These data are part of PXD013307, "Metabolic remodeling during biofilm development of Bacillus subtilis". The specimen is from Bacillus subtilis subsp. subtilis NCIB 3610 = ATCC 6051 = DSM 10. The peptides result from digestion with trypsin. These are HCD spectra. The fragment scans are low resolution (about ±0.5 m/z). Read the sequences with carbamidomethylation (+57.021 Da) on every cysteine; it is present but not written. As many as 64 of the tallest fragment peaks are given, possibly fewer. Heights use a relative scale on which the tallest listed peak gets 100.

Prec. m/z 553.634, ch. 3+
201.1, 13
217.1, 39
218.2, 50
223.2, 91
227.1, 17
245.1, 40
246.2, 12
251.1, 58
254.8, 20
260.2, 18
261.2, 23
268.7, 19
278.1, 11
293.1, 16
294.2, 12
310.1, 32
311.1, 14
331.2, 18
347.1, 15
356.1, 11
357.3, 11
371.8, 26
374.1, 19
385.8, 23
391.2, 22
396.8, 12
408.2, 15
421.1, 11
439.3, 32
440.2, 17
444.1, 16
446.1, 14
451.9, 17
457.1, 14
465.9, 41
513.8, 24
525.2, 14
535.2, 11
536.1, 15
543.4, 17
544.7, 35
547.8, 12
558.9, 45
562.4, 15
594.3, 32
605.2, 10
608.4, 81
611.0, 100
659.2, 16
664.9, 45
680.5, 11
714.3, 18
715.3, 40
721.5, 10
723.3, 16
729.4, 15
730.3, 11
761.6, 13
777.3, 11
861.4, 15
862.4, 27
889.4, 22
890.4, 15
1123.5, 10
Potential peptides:
  HISTPPHCWVILAK (confidence 99%)
Modifications: only the fixed ones | Calculated mass: 1657.8763 Da | Share of listed intensity explained: 54% | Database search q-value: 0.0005 | Protein: 4-diphosphocytidyl-2-C-methyl-D-erythritol kinase (ispE, P37550) | Organism: Bacillus subtilis | Precursor neutral mass: 1657.880 Da | Stretches of unproven order: S3-T4, A13-K14
Assigned peaks: y10 2+ at 611.0; a2 at 223.2; b10 2+ at 608.4; b2 at 251.1; y2 at 218.2; b11 2+ at 664.9; b9 2+ at 558.9; b8 2+ at 465.9; a3 at 310.1; b4 at 439.3; y8 2+ at 513.8; b7 2+ at 385.8; y7 at 889.4; b5 2+ at 268.7; y3 at 331.2; y5 at 543.4; y4 at 444.1; y7 13C at 890.4; y9 2+ at 562.4; y6 at 729.4; y2-NH3 at 201.1; y13 2+ at 761.6; prec-H2O 3+ at 547.8; y9 at 1123.5; b12 2+ at 721.5